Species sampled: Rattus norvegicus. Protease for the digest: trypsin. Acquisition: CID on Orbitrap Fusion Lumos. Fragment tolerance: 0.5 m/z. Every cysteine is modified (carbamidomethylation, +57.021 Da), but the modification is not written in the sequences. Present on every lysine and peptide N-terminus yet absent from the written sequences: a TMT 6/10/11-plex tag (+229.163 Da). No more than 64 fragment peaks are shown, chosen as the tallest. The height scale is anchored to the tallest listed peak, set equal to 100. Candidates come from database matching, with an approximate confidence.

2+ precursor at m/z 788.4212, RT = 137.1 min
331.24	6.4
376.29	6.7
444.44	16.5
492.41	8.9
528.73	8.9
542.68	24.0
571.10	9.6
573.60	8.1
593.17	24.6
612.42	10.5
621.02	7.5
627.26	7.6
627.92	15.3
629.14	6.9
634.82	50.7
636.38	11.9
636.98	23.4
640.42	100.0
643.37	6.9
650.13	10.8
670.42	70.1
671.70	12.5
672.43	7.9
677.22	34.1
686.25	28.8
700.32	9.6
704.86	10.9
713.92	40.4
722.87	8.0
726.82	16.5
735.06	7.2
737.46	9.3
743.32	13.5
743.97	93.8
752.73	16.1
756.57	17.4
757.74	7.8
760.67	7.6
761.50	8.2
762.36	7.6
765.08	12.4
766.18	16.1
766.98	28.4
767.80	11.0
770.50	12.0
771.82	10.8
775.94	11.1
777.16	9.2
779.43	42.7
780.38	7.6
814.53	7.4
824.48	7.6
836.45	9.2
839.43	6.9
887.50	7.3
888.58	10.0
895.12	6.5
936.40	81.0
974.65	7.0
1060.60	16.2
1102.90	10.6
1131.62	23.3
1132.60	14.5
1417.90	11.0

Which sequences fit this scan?
TLPVPPPEAHASM (99%)

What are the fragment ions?
839.43 is y8 | 936.40 is y9 | 331.24 is b1 | 444.44 is b2 | 640.42 is b4 | 737.46 is b5 | 1060.60 is b8 | 1131.62 is b9 | 634.82 is b10^2 | 670.42 is b11^2 | 713.92 is b12^2 | 627.26 is y6-H2O | 612.42 is a4 | 779.43 is p-H2O^2